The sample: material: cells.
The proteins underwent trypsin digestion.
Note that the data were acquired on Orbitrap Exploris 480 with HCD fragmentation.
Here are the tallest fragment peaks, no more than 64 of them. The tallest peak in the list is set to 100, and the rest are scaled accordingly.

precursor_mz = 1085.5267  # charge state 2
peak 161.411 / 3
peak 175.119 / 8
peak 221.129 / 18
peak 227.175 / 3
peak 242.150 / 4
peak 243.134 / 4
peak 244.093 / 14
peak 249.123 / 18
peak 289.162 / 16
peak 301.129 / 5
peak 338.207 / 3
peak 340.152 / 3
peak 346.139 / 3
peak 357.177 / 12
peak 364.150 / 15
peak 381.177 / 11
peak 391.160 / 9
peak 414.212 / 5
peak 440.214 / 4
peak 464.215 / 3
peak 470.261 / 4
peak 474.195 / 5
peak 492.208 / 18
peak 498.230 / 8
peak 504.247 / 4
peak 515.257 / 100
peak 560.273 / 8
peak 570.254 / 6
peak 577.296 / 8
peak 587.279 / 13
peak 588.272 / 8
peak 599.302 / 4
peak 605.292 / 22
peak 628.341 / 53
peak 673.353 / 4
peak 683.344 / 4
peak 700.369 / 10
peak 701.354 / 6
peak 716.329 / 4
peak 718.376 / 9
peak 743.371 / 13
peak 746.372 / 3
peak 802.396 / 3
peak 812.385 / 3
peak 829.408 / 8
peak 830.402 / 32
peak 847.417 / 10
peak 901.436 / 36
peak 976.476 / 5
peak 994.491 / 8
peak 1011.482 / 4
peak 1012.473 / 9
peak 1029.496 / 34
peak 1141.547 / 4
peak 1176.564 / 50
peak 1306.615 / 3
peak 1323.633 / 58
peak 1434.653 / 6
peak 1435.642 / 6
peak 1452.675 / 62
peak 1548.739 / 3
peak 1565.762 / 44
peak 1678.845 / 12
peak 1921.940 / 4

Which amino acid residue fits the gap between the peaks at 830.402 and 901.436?
Spacing 71.034 -> alanine (A), residue mass 71.037.

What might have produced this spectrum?
TFDQLLEFFQASDLPENR (99%)

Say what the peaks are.
515.257 = y4 | 1452.675 = y12 | 1323.633 = y11 | 628.341 = y5 | 1176.564 = y10 | 1565.762 = y13 | 901.436 = y8 | 1029.496 = y9 | 830.402 = y7 | 605.292 = b5 | 249.123 = b2 | 221.129 = a2 | 492.208 = b4 | 289.162 = y2 | 364.150 = b3 | 244.093 = int. DQ | 587.279 = b5-H2O | 743.371 = y6 | 357.177 = int. DQL | 1678.845 = y14 | 700.369 = b6-H2O | 847.417 = b7 | 1012.473 = y9-NH3 | 391.160 = int. FDQ | 718.376 = b6 | 829.408 = b7-H2O | 498.230 = y4-NH3 | 577.296 = a5 | 175.119 = y1 | 588.272 = b5-NH3 | 994.491 = b8 | 1435.642 = y12-NH3 | 701.354 = b6-NH3 | 1434.653 = y12-H2O | 474.195 = b4-H2O | 976.476 = b8-H2O | 1011.482 = y9-H2O | 1141.547 = b9 | 242.150 = int. QL | 243.134 = int. LE | 504.247 = int. FDQL | 470.261 = int. DQLL | 1921.940 = y16 | 346.139 = b3-H2O | 1548.739 = y13-NH3 | 227.175 = int. LL | 464.215 = a4 | 812.385 = y7-H2O | 1306.615 = y11-NH3

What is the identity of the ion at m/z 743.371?
m/z 743.371 is due to y6, that is, the last 6 residues (DLPENR), charge 1+.

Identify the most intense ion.
m/z 515.257 is due to y4, that is, the last 4 residues (PENR), charge 1+.

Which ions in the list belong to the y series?
y1, y2, y4, y5, y6, y7, y8, y9, y10, y11, y12, y13, y14 and y16.